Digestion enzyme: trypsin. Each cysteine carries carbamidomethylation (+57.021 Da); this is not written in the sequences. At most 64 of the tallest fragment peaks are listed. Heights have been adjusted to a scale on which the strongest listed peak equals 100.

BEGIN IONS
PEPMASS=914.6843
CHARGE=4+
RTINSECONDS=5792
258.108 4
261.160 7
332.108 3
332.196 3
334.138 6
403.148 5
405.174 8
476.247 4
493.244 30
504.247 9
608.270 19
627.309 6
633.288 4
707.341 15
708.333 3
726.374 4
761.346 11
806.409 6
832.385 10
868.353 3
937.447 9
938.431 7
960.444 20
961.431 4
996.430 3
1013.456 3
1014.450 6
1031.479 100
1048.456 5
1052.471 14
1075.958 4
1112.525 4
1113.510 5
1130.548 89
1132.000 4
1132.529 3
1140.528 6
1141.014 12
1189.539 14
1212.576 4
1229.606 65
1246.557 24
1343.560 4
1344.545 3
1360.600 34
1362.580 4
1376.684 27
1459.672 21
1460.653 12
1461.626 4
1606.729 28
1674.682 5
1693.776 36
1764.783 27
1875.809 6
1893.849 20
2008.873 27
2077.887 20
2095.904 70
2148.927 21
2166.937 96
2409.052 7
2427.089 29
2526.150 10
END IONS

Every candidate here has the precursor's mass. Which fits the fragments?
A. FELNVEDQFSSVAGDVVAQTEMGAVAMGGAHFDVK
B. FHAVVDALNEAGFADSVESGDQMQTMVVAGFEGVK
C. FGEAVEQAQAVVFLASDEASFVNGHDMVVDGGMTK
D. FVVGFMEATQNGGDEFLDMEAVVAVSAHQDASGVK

Candidate C. Matched b and y ions by option: 1 for A, 0 for B, 32 for C and 0 for D.

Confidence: 99%
Assignments: internal EQ 258.108, internal FL 261.160, internal SDE 332.108, internal FLA 332.196, b3 334.138, internal ASDE 403.148, b4 405.174, a5 476.247, y5 493.244, b5 504.247, y6 608.270, b6 633.288, y7 707.341, b7 761.346, y8 806.409, b8 832.385, y9 937.447, y18-H2O 2+ 938.431, b9 960.444, y19-NH3 2+ 996.430, b10-H2O 1013.456, b10-NH3 1014.450, b10 1031.479, y20 2+ 1048.456, y10 1052.471, b11-H2O 1112.525, b11-NH3 1113.510, b11 1130.548, y22-NH3 2+ 1132.000, y22 2+ 1140.528, y11 1189.539, b12-NH3 1212.576, b12 1229.606, y12 1246.557, y13-NH3 1343.560, y13 1360.600, b13 1376.684, y14 1459.672, y15 1606.729, y16 1693.776, y17 1764.783, y18 1893.849, y19 2008.873, y20-H2O 2077.887, y20 2095.904, y21-H2O 2148.927, y21 2166.937, y23 2427.089, y24 2526.150